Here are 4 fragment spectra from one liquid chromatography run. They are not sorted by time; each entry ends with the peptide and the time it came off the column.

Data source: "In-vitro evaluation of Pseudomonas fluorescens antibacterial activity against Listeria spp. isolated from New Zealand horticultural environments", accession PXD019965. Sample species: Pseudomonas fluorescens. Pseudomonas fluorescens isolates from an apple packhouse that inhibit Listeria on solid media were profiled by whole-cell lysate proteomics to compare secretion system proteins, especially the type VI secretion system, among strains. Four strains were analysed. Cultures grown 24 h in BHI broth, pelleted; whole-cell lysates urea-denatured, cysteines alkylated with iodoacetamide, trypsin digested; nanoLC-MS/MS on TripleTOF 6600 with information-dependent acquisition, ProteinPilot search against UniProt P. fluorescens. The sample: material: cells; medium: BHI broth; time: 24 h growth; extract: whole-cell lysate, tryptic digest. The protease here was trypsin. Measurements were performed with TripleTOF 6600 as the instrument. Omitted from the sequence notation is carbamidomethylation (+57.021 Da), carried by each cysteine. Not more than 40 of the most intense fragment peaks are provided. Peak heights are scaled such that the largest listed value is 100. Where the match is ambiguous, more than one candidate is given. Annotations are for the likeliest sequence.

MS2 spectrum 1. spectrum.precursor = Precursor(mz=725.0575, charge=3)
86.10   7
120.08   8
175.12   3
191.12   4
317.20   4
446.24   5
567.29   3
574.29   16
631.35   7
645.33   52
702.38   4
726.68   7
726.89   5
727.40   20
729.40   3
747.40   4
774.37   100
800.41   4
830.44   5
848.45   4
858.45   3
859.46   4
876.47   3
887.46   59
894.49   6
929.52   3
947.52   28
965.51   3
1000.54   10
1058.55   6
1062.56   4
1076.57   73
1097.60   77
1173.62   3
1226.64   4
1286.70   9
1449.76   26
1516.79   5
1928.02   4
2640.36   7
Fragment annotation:
y(7): 774.37
y(10): 1097.60
b(10): 1076.57
y(8): 887.46
y(6): 645.33
b(9): 947.52
y(5): 574.29
y(9): 1000.54
b(12): 1286.70
imm F: 120.08
imm L/I: 86.10
b(10)-18: 1058.55
y(4): 446.24
b(8)-18: 830.44
b(18): 1928.02
b(7): 747.40
y(11): 1226.64
b(8): 848.45
a(2): 191.12
y(16)-17(2+): 876.47
b(7)-18: 729.40
b(9)-18: 929.52
y(1): 175.12
b(11): 1173.62
Proposed peptide: AFADKLTTVEPLIEAQEAAR
How sure: near certain
Retention time: 83.1 min

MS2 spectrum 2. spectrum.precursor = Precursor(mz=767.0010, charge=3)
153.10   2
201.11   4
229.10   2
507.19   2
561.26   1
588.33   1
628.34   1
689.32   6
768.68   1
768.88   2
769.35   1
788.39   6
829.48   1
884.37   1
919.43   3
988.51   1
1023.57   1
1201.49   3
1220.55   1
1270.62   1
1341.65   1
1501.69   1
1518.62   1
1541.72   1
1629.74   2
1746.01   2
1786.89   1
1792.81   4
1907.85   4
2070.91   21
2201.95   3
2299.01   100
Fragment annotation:
parent: 2299.01
y(17): 2070.91
a(2): 201.11
y(16): 1907.85
y(15): 1792.81
y(18): 2201.95
b(4): 507.19
b(2): 229.10
y(14): 1629.74
y(11): 1270.62
y(9): 1023.57
y(7): 829.48
y(5): 588.33
y(12): 1341.65
y(13): 1501.69
Proposed peptide: PMYDYQCASCGHQLEAIQK
How sure: near certain
Retention time: 58.6 min

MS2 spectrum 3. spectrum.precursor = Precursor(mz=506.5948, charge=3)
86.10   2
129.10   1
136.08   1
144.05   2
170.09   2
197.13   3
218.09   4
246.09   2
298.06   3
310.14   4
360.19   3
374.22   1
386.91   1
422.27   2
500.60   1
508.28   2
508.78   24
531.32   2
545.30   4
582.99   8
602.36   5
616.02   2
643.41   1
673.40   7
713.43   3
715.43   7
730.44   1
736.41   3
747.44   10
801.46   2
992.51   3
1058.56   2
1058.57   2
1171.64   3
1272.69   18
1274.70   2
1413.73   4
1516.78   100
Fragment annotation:
y(11): 1272.69
y(6): 673.40
y(5): 602.36
a(2): 218.09
y(10): 1171.64
b(2): 246.09
y(9): 1058.56
y(7): 801.46
imm L/I: 86.10
y(4): 531.32
y(1)-18: 129.10
Proposed peptide: NMTIEQQAAEVRK
How sure: near certain
Retention time: 46.2 min

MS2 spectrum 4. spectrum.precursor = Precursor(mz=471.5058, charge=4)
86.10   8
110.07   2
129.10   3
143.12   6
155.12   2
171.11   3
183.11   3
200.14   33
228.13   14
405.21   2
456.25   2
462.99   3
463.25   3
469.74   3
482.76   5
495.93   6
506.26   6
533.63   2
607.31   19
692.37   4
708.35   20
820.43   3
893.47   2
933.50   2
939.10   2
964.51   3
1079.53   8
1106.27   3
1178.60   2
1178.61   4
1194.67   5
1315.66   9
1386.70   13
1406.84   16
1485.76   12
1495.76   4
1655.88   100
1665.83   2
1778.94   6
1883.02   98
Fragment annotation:
y(16): 1655.88
a(2): 200.14
y(6): 708.35
y(5): 607.31
b(2): 228.13
y(13): 1386.70
y(14): 1485.76
y(12): 1315.66
y(10): 1079.53
imm L/I: 86.10
y(4): 506.26
y(14)(3+): 495.93
y(9)(2+): 482.76
internal IG: 171.11
y(9): 964.51
y(11): 1178.60
y(3): 405.21
imm H: 110.07
y(8): 893.47
y(15)(3+): 533.63
Proposed peptide: NIGIVAHVDAGKTTTTER
How sure: near certain
Retention time: 48.1 min